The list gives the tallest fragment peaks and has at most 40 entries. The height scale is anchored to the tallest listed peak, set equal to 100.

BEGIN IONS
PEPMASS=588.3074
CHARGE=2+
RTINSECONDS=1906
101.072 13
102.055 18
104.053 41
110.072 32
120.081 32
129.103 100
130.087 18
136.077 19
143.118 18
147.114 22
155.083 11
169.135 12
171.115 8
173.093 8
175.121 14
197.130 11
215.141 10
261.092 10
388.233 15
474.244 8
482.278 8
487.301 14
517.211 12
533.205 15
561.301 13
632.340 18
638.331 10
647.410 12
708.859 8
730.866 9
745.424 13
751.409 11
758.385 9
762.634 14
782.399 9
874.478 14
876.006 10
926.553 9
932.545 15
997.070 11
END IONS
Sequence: GLMELALSADR
Reliability: good, 90%
PTMs: none | Molecular formula: C49H86N14O17S | Theoretical neutral mass: 1174.6016 Da | Mass error: -1.2 ppm | Intensity explained: 24% | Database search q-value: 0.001 | Organism: Acididesulfobacillus acetoxydans
Labelled peaks: 102.055 [imm E]; 104.053 [imm M]; 143.118 [a2]; 171.115 [b2]; 175.121 [y1]; 561.301 [y5]; 632.340 [y6]; 745.424 [y7]; 874.478 [y8]

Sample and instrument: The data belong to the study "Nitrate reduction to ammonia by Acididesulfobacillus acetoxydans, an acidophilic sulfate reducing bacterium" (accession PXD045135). The biological material was derived from Acididesulfobacillus acetoxydans. Sample conditions: strain: DSM 29876; material: cells; medium: anoxic basal medium with glycerol and yeast extract; time: mid-exponential phase; treatment: sulfate as electron acceptor (20 mM sulfate). Digestion: trypsin. MS/MS on Orbitrap Exploris 480, fragmentation by HCD.